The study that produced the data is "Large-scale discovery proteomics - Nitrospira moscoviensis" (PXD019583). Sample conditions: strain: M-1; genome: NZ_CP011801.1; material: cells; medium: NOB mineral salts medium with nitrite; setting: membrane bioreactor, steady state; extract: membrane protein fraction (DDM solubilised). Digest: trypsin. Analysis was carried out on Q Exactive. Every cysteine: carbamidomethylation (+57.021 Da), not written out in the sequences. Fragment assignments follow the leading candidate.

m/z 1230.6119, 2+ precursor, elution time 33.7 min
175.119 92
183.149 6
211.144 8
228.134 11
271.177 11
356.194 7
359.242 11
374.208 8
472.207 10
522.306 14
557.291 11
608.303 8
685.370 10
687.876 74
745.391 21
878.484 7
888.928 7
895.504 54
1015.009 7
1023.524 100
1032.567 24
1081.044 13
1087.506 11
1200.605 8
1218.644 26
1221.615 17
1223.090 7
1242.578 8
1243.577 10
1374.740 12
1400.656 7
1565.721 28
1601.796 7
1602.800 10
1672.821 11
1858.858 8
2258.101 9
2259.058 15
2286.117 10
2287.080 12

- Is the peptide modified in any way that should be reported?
  No modifications to list.

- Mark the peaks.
  175.12 y1+
183.15 int(PL-CO)
211.14 int(PL)
271.18 y2-NH3+
359.24 y3+
374.21 int(PLY)
472.21 b5+
522.31 y4+
685.37 y5+
687.88 y10++
745.39 y11++
878.48 y7-NH3+
895.50 y7+
1015.01 y16-NH3++
1023.52 y16++
1032.57 y8+
1081.04 y17++
1218.64 y9+
1221.62 p-H2O++
1242.58 b11+
1243.58 b11+ 13C
1374.74 y10+
1565.72 b13+
1601.80 y12-NH3+
1602.80 y12-NH3+ 13C
1672.82 y13-NH3+
2258.10 a19+
2286.12 b19+

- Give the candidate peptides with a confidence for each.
  IGEDGLWAEDRWHPLYYAIR (0.99)

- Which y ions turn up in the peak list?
  y1, y3, y4, y5, y7, y8, y9, y10, y11, y16 and y17.